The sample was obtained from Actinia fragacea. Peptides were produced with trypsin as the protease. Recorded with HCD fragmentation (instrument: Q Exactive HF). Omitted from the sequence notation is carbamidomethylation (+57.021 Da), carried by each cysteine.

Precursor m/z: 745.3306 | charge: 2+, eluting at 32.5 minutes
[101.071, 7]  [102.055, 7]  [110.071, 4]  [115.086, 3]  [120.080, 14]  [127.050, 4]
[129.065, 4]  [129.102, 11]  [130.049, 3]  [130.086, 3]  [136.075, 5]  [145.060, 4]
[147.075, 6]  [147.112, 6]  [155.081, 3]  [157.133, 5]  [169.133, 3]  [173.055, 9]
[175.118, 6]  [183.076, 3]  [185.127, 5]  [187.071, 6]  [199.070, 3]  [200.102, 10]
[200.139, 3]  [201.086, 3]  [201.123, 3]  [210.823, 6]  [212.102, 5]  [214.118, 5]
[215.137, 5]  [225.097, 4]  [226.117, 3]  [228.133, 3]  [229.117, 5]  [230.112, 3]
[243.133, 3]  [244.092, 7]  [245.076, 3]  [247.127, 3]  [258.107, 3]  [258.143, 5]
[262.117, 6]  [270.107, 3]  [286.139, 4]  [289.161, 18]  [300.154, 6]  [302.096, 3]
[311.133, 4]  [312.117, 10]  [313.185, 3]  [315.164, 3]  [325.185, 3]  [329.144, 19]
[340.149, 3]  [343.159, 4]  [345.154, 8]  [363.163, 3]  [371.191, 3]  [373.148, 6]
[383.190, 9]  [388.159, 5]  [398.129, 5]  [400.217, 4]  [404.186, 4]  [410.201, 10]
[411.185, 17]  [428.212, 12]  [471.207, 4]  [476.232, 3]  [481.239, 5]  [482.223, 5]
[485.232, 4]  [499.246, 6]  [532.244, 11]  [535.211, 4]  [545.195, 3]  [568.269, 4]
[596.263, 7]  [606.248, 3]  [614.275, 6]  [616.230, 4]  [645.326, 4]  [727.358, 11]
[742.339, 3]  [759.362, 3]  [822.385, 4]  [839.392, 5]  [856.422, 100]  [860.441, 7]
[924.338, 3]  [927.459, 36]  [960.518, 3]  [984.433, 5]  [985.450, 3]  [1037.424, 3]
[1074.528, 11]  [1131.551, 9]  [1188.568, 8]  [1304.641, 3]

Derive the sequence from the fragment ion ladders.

With a charge of 2+, the precursor at m/z 745.3306 amounts to 1488.647 Da as a neutral molecule.

y-ion ladder, read starting at the C-terminus, from H2O plus a proton (19.018):
y1 175.118: +156.100 = R
y2 289.161: +114.043 = N
y3 404.186: +115.025 = D
y4 532.244: +128.058 = Q
y5 645.326: +113.082 = L/I
y7 856.422: +211.096 = possibly N + P (order not shown)
y8 927.459: +71.037 = A
y9 1074.528: +147.069 = F
y10 1131.551: +57.023 = G
y11 1188.568: +57.017 = G
Subtracting the last y ion from MH+: 301.09 = unidentified residues

b series read N-terminus first; origin at a proton (1.007):
b2 173.055: +172.048 = possibly D + G (order not shown)
b3 302.096: +129.041 = E

That gives <gap 172.048>EGGFA<gap 211.096>LQDNR; these steps do not settle the rest. L stands for leucine or isoleucine, which have the same mass.

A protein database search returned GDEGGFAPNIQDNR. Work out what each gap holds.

GD accounts for the 172.048 gap (calc. 172.048).
PN accounts for the 211.096 gap (calc. 211.096).
The peptide's calculated mass is 1488.659 Da.

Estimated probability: 0.99
Matched peaks:
mz,ion
101.071,imm(Q)
102.055,imm(E)
120.080,imm(F)
145.060,a2+
173.055,b2+
175.118,y1+
244.092,int EGG
262.117,int GGF
289.161,y2+
302.096,b3+
325.185,int PNI
398.129,b5-H2O+
404.186,y3+
532.244,y4+
545.195,b6-H2O+
568.269,int PNIQD
616.230,b7-H2O+
645.326,y5+
742.339,y6-NH3+
839.392,y7-NH3+
856.422,y7+
927.459,y8+
1074.528,y9+
1131.551,y10+
1188.568,y11+